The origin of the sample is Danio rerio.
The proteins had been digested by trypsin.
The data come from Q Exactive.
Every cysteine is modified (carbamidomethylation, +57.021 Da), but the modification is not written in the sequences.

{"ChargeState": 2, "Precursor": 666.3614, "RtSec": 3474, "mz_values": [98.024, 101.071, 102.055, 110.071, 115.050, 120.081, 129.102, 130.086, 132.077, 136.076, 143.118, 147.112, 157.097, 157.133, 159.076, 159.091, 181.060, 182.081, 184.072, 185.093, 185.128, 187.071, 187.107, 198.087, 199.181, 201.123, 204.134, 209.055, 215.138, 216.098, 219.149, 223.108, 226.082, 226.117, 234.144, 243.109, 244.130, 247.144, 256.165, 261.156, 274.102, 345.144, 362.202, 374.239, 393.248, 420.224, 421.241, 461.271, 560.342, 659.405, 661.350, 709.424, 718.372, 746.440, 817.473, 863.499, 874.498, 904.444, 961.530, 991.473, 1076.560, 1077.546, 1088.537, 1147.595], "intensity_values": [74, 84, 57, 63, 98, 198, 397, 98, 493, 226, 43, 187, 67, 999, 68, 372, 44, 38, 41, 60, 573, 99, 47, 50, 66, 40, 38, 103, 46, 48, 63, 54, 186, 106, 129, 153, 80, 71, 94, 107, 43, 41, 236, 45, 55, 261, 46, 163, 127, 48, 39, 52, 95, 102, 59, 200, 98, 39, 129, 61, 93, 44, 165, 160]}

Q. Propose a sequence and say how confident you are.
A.
1. AIADSGASVVVTGGK, 99%

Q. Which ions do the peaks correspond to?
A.
mz,ion
115.050,internal-GG
129.102,y(1)-H2O
130.086,y(1)-NH3
147.112,y(1)
157.133,a(2)
159.076,internal-AS
185.128,b(2)
187.071,internal-AD
187.107,y(2)-NH3
198.087,internal-SGA-H2O
201.123,internal-VT
204.134,y(2)
216.098,internal-SGA
244.130,y(3)-NH3
256.165,b(3)
261.156,y(3)
274.102,internal-ADS
362.202,y(4)
461.271,y(5)
560.342,y(6)
659.405,y(7)
746.440,y(8)
817.473,y(9)
874.498,y(10)
961.530,y(11)
1076.560,y(12)
1147.595,y(13)
Looks chimeric with: NQPSWGTGENIK/2 at m/z 665.82, with b(2) 243.109, y(3) 374.239, y(6) 661.350, y(7) 718.372, y(10) 1088.537